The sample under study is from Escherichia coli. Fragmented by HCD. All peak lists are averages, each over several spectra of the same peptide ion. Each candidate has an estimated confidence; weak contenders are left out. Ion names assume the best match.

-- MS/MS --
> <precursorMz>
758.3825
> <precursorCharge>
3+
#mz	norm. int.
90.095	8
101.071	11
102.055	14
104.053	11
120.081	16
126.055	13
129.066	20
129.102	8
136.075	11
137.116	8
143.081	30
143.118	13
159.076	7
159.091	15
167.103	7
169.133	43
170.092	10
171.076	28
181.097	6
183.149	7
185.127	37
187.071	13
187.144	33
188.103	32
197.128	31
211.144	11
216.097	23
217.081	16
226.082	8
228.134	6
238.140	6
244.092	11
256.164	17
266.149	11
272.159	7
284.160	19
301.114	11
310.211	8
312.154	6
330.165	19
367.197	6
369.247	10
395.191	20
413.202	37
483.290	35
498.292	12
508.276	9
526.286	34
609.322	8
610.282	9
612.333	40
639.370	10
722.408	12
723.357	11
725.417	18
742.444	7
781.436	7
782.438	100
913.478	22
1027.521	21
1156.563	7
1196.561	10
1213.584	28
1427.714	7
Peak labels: b2 +NT at 216.10 | y1-17 at 159.08 | b4-17 at 395.19 | b6-18 at 610.28 | b7-18 at 723.36 | a2 at 188.10 | imm E at 102.06 | imm M at 104.05
Potential peptides:
1) NTPVSELITLGEN[+0.9840]MGLENLAR[+0.9840] (confidence 0.30)
2) NTPVSELITLGENMGLEN[+0.9840]LAR[+0.9840] (confidence 0.25)
The fragments leave the site open.